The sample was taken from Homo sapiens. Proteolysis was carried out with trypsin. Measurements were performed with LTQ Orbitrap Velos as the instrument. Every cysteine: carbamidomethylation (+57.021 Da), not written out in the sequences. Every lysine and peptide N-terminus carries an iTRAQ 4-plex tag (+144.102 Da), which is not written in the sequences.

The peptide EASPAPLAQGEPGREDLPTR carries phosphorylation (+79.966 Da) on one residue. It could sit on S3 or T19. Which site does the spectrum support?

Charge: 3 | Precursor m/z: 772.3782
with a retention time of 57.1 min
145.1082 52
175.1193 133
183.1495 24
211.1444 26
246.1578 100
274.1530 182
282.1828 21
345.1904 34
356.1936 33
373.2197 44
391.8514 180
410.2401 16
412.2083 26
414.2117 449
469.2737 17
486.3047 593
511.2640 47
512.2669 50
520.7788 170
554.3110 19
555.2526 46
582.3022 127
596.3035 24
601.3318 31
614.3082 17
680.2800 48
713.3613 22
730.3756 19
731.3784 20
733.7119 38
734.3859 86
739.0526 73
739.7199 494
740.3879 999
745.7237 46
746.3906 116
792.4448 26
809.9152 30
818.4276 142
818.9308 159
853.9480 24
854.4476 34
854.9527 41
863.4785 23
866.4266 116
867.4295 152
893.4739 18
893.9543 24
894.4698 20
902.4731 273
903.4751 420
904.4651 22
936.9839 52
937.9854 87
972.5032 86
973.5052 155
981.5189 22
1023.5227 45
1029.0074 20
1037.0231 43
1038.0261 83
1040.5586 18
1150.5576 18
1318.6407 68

The modification is on S3: EAS[+79.9663]PAPLAQGEPGREDLPTR. Judged by y_4 at 486.3047, y_9 2+ at 520.7788 and y_17 2+ at 902.4731, the fit is to S3 and not to T19.

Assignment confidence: 99%
Assigned peaks: cleaved tag 145.1082 | y_1 175.1193 | int. PL-CO 183.1495 | int. PL 211.1444 | a_1 246.1578 | b_1 274.1530 | int. APL 282.1828 | b_2 345.1904 | y_3-NH3 356.1936 | y_3 373.2197 | int. PLAQ 410.2401 | b_3-H3PO4 414.2117 | y_4-NH3 469.2737 | y_4 486.3047 | b_4-H3PO4 511.2640 | y_9-NH3 2+ 512.2669 | y_9 2+ 520.7788 | int. PGRED 555.2526 | b_5-H3PO4 582.3022 | int. PLAQGE 596.3035 | y_5 601.3318 | b_5 680.2800 | y_13 2+ 713.3613 | y_6 730.3756 | parent-H3PO4 3+ 739.7199 | b_7-H3PO4 792.4448 | y_15-NH3 2+ 809.9152 | y_15 2+ 818.4276 | y_15 2+ isotope 818.9308 | y_16 2+ 853.9480 | y_16 2+ isotope 854.4476 | y_16 2+ 2nd isotope 854.9527 | b_8-H3PO4 863.4785 | b_16-H3PO4 2+ 866.4266 | y_17-H2O 2+ 893.4739 | y_17-NH3 2+ 893.9543 | y_17 2+ 902.4731 | y_18-H3PO4 2+ 936.9839 | y_19-H3PO4 2+ 972.5032 | y_9-NH3 1023.5227 | y_9 1040.5586